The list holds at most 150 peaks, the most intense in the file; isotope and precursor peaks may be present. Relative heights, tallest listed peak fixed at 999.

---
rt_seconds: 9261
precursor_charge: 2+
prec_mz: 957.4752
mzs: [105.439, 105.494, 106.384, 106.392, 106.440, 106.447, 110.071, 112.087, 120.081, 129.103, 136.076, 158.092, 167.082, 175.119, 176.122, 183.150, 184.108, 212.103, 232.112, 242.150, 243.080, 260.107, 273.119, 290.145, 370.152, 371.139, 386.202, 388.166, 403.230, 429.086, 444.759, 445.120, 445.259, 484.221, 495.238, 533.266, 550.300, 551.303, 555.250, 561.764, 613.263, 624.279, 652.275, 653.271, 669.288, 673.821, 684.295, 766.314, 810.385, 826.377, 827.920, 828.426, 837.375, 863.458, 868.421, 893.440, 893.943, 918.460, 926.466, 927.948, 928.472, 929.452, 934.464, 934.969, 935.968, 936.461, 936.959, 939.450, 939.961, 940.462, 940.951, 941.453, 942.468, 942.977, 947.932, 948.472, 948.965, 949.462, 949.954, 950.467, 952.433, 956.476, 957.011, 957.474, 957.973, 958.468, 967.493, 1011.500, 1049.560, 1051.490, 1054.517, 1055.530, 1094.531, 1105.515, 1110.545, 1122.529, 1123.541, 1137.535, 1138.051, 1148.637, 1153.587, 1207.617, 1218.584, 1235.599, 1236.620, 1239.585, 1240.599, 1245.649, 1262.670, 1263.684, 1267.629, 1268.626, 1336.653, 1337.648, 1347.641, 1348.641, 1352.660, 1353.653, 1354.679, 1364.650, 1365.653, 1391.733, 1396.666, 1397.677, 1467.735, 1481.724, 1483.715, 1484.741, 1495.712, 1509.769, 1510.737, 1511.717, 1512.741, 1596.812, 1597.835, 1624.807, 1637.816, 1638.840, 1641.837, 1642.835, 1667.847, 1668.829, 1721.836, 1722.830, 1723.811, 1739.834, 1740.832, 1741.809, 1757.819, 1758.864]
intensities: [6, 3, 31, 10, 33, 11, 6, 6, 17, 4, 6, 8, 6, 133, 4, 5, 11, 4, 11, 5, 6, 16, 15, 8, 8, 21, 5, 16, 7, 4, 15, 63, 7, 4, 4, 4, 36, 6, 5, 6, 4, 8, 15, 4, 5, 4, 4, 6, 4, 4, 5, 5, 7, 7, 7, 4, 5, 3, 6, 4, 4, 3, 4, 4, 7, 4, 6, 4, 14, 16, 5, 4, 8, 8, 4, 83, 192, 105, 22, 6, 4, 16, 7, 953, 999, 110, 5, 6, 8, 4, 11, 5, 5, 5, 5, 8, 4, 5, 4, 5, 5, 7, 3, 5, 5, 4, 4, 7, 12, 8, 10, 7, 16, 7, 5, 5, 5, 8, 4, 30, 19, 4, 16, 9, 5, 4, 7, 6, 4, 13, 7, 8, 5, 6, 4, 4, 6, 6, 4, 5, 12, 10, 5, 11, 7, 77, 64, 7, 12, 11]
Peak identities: {"175.119": "y1", "290.145": "y2", "403.230": "y3", "550.300": "y4", "863.458": "y7", "1049.560": "y9", "1148.637": "y10", "1262.670": "y11", "827.920": "y14^2", "893.440": "y15^2", "260.107": "b2", "388.166": "b3", "652.275": "b5", "766.314": "b6", "952.433": "b8", "1051.490": "b9", "1122.529": "b10", "1235.599": "b11", "1364.650": "b12", "1511.717": "b13", "1624.807": "b14", "1739.834": "b15", "158.092": "y1-NH3", "273.119": "y2-NH3", "386.202": "y3-NH3", "533.266": "y4-NH3", "1245.649": "y11-NH3", "1396.666": "y12-NH3", "1509.769": "y13-NH3", "1637.816": "y14-NH3", "243.080": "b2-NH3", "370.152": "b3-H2O", "371.139": "b3-NH3", "484.221": "b4-NH3", "1105.515": "b10-NH3", "1218.584": "b11-NH3", "1347.641": "b12-NH3", "1721.836": "b15-H2O", "1722.830": "b15-NH3", "232.112": "a2", "624.279": "a5", "1094.531": "a10", "1207.617": "a11", "1336.653": "a12", "1483.715": "a13", "1596.812": "a14", "948.472": "precursor-H2O^2", "948.965": "precursor-NH3^2", "957.474": "precursor^2", "242.150": "internal-QL", "112.087": "imm R-NH3", "120.081": "imm F", "176.122": "y1 iso1", "551.303": "y4 iso1", "828.426": "y14^2 iso1", "893.943": "y15^2 iso1", "949.462": "precursor-NH3^2 iso1", "957.973": "precursor^2 iso1", "958.468": "precursor^2 iso2", "1123.541": "b10 iso1", "1263.684": "y11 iso1", "1337.648": "a12 iso1", "1348.641": "b12-NH3 iso1", "1365.653": "b12 iso1", "1397.677": "y12-NH3 iso1", "1740.832": "b15 iso1"}
Interpretation: QMQLENVSVALEFLDR plus a sodium ion in place of a proton (+21.982 Da), site not determined
Confidence: 90%

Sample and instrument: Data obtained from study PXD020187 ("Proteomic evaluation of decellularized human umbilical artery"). Species sampled: Homo sapiens. The sample: material: umbilical artery; treatment: native (not decellularized). The digest was prepared with trypsin. Tandem mass spectra were obtained on LTQ by means of HCD fragmentation.